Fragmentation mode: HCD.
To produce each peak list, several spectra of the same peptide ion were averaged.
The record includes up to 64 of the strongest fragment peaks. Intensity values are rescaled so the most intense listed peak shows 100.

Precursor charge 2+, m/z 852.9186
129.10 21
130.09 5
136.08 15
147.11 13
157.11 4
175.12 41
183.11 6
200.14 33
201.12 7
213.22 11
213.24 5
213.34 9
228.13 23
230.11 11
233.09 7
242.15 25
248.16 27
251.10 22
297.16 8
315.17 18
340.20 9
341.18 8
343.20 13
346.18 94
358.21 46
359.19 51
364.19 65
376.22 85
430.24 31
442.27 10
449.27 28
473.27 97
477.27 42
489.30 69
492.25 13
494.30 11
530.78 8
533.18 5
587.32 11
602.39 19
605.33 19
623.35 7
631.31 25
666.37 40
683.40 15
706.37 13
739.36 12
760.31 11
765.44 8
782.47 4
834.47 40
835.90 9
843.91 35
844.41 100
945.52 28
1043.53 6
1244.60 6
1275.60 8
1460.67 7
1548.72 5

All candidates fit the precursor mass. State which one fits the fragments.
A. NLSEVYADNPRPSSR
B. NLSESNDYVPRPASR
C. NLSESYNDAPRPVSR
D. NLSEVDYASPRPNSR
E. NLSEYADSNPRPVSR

Candidate B, NLSESNDYVPRPASR.

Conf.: firm
Matched peaks: 136.08: Y immonium | 157.11: y1-H2O | 175.12: y1 | 183.11: int. LS-H2O | 200.14: a2 | 201.12: int. LS | 228.13: b2 | 297.16: b3-H2O | 315.17: b3 | 430.24: y4 | 473.27: y8 2+ | 530.78: y9 2+ | 631.31: y11 2+ | 666.37: y6-NH3 | 683.40: y6 | 739.36: y13 2+ | 760.31: b7 | 765.44: y7-NH3 | 782.47: y7 | 843.91: p-H2O 2+ | 844.41: p-NH3 2+ | 945.52: y8 | 1043.53: y9-NH3 | 1244.60: y11-NH3 | 1275.60: b11 | 1460.67: y13-NH3